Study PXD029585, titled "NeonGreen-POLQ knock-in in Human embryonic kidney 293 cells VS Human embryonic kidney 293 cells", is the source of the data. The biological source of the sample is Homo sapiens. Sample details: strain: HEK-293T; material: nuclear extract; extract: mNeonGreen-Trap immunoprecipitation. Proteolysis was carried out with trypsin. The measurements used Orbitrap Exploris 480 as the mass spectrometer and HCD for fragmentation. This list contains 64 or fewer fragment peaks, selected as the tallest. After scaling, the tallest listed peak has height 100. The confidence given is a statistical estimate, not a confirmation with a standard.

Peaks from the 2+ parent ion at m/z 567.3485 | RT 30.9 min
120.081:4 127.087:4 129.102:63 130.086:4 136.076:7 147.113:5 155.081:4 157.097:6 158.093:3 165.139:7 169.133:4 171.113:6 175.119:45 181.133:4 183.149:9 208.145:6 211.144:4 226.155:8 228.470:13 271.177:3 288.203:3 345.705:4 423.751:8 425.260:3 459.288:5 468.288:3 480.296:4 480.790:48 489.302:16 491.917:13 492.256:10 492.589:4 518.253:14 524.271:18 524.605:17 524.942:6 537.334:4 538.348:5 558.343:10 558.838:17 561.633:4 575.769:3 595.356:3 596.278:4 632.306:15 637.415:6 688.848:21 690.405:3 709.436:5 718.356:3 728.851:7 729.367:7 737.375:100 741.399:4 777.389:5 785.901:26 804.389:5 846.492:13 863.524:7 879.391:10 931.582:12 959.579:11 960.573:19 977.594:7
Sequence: GVPSRVIHIR, confident, 99%
Modified residues: none
Molecular formula: C50H88N18O12
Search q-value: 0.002
Protein match: Polypyrimidine tract-binding protein 1 (PTBP1, P26599)
Location: 55-64
Organism: Homo sapiens
Precursor neutral mass: 1132.682 Da
Cleavage: one end was not made by the enzyme
Residues whose order the peaks leave open: G1-V2, P3-R5
Marked peaks:
120.081 4 unknown
127.087 4 unknown
129.102 63 a2
130.086 4 unknown
136.076 7 unknown
147.113 5 unknown
155.081 4 unknown
157.097 6 b2
158.093 3 y1-17
165.139 7 unknown
169.133 4 unknown
171.113 6 unknown
175.119 45 y1
181.133 4 unknown
183.149 9 unknown
208.145 6 unknown
211.144 4 unknown
226.155 8 a3
228.470 13 unknown
271.177 3 y2-17
288.203 3 y2
345.705 4 unknown
423.751 8 b8(2+)
425.260 3 y3
459.288 5 unknown
468.288 3 unknown
480.296 4 b9(2+)
480.790 48 y8-17(2+)
489.302 16 y8(2+)
491.917 13 unknown
492.256 10 unknown
492.589 4 unknown
518.253 14 unknown
524.271 18 unknown
524.605 17 unknown
524.942 6 unknown
537.334 4 unknown
538.348 5 y4
558.343 10 prec-18(2+)
558.838 17 prec-17(2+)
561.633 4 unknown
575.769 3 unknown
595.356 3 unknown
596.278 4 unknown
632.306 15 unknown
637.415 6 y5
688.848 21 unknown
690.405 3 int PSRVIH
709.436 5 b7
718.356 3 unknown
728.851 7 unknown
729.367 7 unknown
737.375 100 unknown
741.399 4 unknown
777.389 5 unknown
785.901 26 unknown
804.389 5 unknown
846.492 13 b8
863.524 7 y7-17
879.391 10 unknown
931.582 12 a9
959.579 11 b9
960.573 19 y8-17
977.594 7 y8